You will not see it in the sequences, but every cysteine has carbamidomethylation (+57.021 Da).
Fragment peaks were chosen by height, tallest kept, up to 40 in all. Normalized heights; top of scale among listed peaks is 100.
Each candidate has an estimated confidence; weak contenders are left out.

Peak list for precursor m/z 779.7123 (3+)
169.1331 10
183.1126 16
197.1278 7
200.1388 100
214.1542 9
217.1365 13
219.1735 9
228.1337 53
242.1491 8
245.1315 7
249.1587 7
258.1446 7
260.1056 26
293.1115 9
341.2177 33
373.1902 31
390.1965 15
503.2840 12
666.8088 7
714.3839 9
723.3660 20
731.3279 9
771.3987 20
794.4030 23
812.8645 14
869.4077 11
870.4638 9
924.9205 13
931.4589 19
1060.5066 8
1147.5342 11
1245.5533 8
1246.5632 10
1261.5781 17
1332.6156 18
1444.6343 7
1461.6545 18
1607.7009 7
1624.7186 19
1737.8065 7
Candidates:
  NILMQLYEANSEHAGYLNEK 0.99
PTMs: none
Formula: C102H157N27O34S
Precursor mass error: +1.9 ppm
Matched intensity: 84%
Cleavages seen: 14 of 19
Source protein: SPARC-like protein 1 (SPARCL1, Q14515)
Taxon: Homo sapiens
Peak annotations:
200.14	a2
214.15	QL-CO internal
217.14	LM-CO internal
228.13	b2
242.15	QL internal
245.13	LM internal
258.14	y2-H2O
260.11	MQ internal
293.11	YE internal
341.22	b3
373.19	LMQ internal
390.20	y3
503.28	y4
666.81	y12²⁺
723.37	y6
731.33	y13²⁺
794.40	y7
812.86	y14²⁺
869.41	y15²⁺
924.92	y16-NH3²⁺
931.46	y8
1060.51	y9
1147.53	y10
1261.58	y11
1332.62	y12
1444.63	y13-NH3
1461.65	y13
1607.70	y14-NH3
1624.72	y14
1737.81	y15

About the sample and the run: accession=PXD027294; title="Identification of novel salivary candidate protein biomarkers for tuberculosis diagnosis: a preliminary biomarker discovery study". The sample originates from Homo sapiens. Salivary proteins methanol/chloroform precipitated, FASP trypsin digestion, C18 desalting; nanoLC C18 (60 min 6-40% acetonitrile gradient) on Q Exactive Orbitrap, top-10 data-dependent acquisition, positive mode. Sample conditions: material: saliva. The protease here was trypsin. Peptides were fragmented with HCD and the spectra were recorded on Q Exactive.